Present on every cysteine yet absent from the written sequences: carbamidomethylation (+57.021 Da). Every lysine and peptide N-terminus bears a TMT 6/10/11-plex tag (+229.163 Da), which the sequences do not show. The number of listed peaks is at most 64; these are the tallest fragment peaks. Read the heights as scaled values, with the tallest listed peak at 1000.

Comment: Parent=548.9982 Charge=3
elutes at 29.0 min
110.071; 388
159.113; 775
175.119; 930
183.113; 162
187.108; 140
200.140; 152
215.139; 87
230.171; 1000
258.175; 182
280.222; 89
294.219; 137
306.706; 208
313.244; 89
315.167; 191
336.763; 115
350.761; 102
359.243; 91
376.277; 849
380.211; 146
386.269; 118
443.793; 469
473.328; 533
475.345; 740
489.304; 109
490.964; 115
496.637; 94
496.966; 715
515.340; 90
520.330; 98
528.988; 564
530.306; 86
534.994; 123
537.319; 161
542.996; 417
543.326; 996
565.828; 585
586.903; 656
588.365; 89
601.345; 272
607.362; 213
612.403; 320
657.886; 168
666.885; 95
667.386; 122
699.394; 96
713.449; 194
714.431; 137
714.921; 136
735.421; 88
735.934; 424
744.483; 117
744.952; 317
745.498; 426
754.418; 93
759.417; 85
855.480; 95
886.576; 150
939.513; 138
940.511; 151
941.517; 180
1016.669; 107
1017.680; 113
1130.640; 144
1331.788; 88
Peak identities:
175.119: y1+ +R
515.340: y4+ +ALR
258.175: y4++
759.417: y6+ +ED
380.211: y6++
294.219: b1++ +K
350.761: b2++ +I
886.576: b4+ +AD
443.793: b4++
1130.640: b6+ +ED
565.828: b6++
601.345: b7++ +A
657.886: b8++ +L
735.934: b9++ +R
542.996: precursor-H2O+++
543.326: precursor-NH3+++
230.171: cleaved tag
First choice: KIADEDALRR
Match probability: 99%
Also possible: nothing close
Monoisotopic mass: 1643.9724 Da
Precursor mass error: +0.2 ppm
Matched intensity: 37%
Source protein: E3 ubiquitin-protein ligase BRE1B (RNF40, O75150)
Position in protein: 720-729
Species: Homo sapiens
Neutral mass: 1643.973 Da
Order not fixed by the main ion series: A3-D4, E5-D6

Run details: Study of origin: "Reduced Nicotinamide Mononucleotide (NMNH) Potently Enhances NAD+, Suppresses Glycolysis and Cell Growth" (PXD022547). Species sampled: Homo sapiens. Sample conditions: material: cultured cells. Digestion: trypsin. Setup: Orbitrap Fusion Lumos, HCD.